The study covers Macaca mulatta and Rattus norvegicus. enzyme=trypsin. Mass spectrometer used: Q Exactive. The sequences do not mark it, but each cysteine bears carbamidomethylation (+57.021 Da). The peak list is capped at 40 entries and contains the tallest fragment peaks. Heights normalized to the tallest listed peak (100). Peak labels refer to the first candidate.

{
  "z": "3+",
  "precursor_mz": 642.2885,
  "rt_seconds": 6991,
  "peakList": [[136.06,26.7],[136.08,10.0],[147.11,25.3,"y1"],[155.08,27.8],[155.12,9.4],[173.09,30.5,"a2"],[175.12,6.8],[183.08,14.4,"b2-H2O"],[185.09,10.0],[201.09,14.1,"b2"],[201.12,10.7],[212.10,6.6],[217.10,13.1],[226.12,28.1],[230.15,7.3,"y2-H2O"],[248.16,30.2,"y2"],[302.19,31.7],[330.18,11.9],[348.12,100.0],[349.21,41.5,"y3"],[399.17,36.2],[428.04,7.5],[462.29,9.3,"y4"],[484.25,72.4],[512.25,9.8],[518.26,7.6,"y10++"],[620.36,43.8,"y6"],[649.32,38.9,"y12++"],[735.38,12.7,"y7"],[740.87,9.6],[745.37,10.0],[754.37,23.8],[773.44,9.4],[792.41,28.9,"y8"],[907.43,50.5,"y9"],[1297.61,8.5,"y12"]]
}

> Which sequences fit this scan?
#1 EAFS[+79.9663]LFDKDGDGTITTK - 0.99

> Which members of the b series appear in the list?
b2.